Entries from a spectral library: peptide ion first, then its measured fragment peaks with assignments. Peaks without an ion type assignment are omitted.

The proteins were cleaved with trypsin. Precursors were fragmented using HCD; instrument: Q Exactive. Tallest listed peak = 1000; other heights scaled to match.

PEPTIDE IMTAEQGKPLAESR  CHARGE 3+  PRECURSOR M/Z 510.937
peak(175.120, 57) = y1
peak(217.137, 681) = a2
peak(245.132, 80) = b2
peak(262.152, 286) = y2
peak(302.134, 82) = internal-TAE
peak(336.689, 70) = y6^2
peak(462.239, 77) = y4
peak(484.268, 69) = y9-H2O^2
peak(484.765, 88) = y9-NH3^2
peak(493.271, 63) = y9^2
peak(535.281, 66) = b10^2
peak(593.314, 127) = y11^2
peak(643.837, 349) = y12^2
peak(654.359, 57) = y6-H2O
peak(672.368, 1000) = y6
peak(700.354, 69) = y13-H2O^2
peak(709.354, 117) = y13^2
peak(857.484, 343) = y8
peak(985.544, 108) = y9
Estimated confidence: high